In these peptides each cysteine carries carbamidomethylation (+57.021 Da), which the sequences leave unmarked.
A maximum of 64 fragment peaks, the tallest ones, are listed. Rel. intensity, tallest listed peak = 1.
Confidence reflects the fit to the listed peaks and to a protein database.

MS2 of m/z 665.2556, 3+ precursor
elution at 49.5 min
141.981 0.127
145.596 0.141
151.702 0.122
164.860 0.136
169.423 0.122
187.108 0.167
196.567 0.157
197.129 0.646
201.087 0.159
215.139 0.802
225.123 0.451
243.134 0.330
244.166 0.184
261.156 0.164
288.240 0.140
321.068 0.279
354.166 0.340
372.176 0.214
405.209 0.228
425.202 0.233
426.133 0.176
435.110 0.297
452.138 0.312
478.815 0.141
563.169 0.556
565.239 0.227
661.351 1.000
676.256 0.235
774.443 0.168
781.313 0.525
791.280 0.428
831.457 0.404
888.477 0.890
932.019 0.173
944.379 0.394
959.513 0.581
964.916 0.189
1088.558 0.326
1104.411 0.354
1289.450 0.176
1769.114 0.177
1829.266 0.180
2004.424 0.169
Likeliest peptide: CCNQLDVCYDTCGSNK (99%)
PTMs: only the fixed ones
Molecular formula: C76H120N24O31S4
Backbone bonds with an ion: 11 of 15
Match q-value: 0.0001
Organism: Sparus aurata
Order not shown by the fragments: D10-T11, G13-S14, N15-K16
Ion assignments: 563.169 b4+, 781.313 y7+, 791.280 b6+, 944.379 y8+, 1104.411 y9+, 435.110 b3+, 321.068 b2+, 676.256 b5+, 405.209 y4+, 565.239 y5+, 261.156 y2+

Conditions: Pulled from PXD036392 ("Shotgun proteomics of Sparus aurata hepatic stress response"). Sample source (organism): Sparus aurata. Conditions of this sample: material: liver; trial: net handling; time: 45 days. Digest: trypsin. The measurements were made on Q Exactive.